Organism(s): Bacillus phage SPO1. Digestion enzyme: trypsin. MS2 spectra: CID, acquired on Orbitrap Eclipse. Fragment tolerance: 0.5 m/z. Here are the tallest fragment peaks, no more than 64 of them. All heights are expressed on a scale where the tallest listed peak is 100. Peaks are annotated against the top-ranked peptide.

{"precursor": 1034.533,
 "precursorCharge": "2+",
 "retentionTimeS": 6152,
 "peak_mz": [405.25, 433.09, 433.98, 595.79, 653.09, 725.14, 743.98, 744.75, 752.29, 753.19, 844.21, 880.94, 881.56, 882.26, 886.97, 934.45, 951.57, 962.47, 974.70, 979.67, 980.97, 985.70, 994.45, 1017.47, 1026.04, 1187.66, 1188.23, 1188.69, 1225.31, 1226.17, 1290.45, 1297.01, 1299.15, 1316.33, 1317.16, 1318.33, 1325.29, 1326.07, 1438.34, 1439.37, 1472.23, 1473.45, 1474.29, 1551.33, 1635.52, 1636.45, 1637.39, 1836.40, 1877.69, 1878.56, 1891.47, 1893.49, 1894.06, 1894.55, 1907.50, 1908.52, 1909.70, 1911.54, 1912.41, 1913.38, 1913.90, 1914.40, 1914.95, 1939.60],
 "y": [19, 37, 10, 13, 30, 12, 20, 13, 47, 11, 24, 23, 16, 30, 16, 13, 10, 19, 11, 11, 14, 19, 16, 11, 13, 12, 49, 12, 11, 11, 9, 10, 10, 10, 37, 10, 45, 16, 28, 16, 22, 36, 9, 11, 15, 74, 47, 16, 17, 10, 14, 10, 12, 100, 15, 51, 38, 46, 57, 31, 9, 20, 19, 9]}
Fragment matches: a1 (405.25), b1 (433.09), b1 isotope (433.98), b3 (653.09), y6 (743.98), b4 (752.29), b4 isotope (753.19), y10 (1187.66), b8 (1225.31), y11 (1316.33), y14 (1635.52)
ID: [+304.2071]-QYGVESQEVLNQVDR
Estimated probability: 0.90
Mods: a TMTpro tag on the N-terminus | Bond coverage: 6 of 14 | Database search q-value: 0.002 | Order taken from the database: Y2-G3, S6-E8, L10-R15